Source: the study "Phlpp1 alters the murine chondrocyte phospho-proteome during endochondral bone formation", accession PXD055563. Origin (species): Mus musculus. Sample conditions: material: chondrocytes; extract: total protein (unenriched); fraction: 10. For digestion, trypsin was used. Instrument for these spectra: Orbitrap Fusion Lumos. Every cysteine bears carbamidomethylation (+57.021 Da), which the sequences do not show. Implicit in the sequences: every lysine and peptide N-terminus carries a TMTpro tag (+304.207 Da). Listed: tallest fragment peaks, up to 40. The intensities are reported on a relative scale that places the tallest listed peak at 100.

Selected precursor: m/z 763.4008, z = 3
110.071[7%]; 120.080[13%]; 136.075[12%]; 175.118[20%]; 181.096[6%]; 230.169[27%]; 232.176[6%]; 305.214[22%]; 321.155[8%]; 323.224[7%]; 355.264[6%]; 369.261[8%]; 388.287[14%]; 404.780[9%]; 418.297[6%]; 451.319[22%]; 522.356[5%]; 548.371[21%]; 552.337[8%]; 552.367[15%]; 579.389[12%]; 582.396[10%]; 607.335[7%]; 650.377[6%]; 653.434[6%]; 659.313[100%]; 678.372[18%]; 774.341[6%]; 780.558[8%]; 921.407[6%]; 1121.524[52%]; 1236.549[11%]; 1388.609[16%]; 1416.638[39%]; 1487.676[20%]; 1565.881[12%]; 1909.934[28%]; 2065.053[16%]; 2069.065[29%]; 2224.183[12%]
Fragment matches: 175.118 y1 +R; 659.313 y5; 774.341 y6 +D; 921.407 y7 +F; 1121.524 y9 +SL; 1236.549 y10 +D; 369.261 b1 2+ +K; 404.780 b2 2+ +A; 321.155 y2-NH3; 1416.638 y12-CH4SO; 1487.676 y13-CH4SO; 1565.881 b9-CH4SO; 780.558 a2; 120.080 imm F; 136.075 imm Y; 305.214 tag ion
Sequence: KAPM[Oxidation]DSLFDYGTYR
Estimated confidence: 0.99
Lower-ranked matches: none close
Molecular formula: C91[13C]14H160N20[15N]4O30S; From protein: Transient receptor potential cation channel subfamily V member 4 (Trpv4, Q9EPK8); Protein positions: 101-114; Observed mass: 2287.181 Da; Residues the ladder does not order: P3-M4, S6-L7, Y10-Y13